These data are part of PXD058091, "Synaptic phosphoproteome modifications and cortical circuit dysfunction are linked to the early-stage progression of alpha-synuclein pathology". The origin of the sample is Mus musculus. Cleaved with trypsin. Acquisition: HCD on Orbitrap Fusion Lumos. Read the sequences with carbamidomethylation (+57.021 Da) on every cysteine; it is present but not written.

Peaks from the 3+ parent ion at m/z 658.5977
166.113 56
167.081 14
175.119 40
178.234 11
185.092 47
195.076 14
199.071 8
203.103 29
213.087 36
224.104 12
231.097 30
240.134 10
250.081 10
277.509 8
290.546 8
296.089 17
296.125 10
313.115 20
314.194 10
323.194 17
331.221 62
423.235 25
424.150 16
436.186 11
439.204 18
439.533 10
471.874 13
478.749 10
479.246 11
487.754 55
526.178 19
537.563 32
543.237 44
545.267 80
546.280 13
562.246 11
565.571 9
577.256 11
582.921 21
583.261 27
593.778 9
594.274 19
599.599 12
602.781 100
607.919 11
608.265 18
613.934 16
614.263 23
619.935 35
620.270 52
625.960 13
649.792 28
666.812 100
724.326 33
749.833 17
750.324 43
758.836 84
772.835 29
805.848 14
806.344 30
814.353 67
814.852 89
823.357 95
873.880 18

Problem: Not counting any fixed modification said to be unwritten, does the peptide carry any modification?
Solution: Yes: phosphorylation on S4.

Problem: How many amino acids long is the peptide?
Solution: Peptide length = 16 residues.

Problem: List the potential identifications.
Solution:
* ETES[+79.9663]DQDDEAEKADRR [0.99]

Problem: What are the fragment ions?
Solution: y10^2+ at 602.78 | y11^2+ at 666.81 | y14-H3PO4^2+ at 823.36 | y13-H3PO4^2+ at 758.84 | y9^2+ at 545.27 | y2 at 331.22 | y2^2+ at 166.11 | y8^2+ at 487.75 | y1 at 175.12 | b2-H2O at 213.09 | y12^2+ at 724.33 | b2 at 231.10 | a2 at 203.10 | y7^2+ at 423.24 | y10-NH3^2+ at 594.27 | y15-H3PO4^2+ at 873.88 | y5^2+ at 323.19 | y8-NH3^2+ at 479.25 | y2-NH3 at 314.19 | y8-H2O^2+ at 478.75 | y10-H2O^2+ at 593.78